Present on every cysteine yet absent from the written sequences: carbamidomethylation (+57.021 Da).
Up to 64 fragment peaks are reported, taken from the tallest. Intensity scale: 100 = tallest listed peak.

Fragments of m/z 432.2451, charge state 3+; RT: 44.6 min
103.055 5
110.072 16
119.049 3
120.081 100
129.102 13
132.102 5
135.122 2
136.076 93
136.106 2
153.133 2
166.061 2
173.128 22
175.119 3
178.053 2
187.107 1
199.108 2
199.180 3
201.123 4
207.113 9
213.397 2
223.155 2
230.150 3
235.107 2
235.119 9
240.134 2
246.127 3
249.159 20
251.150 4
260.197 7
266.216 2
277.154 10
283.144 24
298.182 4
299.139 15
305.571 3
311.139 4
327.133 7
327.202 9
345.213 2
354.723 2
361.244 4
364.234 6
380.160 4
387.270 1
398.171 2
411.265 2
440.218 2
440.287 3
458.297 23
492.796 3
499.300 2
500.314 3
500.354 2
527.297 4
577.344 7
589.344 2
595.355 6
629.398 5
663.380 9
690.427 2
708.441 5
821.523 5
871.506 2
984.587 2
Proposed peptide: FYYLIHPTKL
Match probability: 99%
PTMs: none; Molecular formula: C66H95N13O14; Precursor error: +1.0 ppm; Intensity explained: 78%; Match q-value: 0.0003; Taxon: Mus musculus; Termini: one end was not made by the enzyme; Order not fixed by the main ion series: F1-Y2
Fragment assignments: 110.072 (imm(H)), 120.081 (imm(F)), 132.102 (y_1+), 136.076 (imm(Y)), 199.108 (internal PT), 223.155 (internal IH-CO), 230.150 (internal TK), 235.119 (internal HP), 249.159 (internal YL-CO), 251.150 (internal IH), 260.197 (y_2+), 277.154 (internal YL), 283.144 (a_2+), 298.182 (y_5++), 299.139 (internal YY-CO), 311.139 (b_2+), 327.133 (internal YY), 327.202 (internal PTK), 354.723 (y_6++), 361.244 (y_3+), 364.234 (internal LIH), 411.265 (y_7++), 440.218 (internal YYL), 440.287 (y_4-H2O+), 458.297 (y_4+), 492.796 (y_8++), 527.297 (internal YLIH), 577.344 (y_5-H2O+), 595.355 (y_5+), 690.427 (y_6-H2O+), 708.441 (y_6+), 821.523 (y_7+), 984.587 (y_8+)

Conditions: The specimen is from Mus musculus. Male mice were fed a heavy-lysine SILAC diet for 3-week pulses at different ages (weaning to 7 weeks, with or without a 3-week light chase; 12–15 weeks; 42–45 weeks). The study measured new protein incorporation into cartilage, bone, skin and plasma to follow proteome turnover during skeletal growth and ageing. The protein sample was treated with trypsin for digestion. The peptide ions were fragmented by HCD.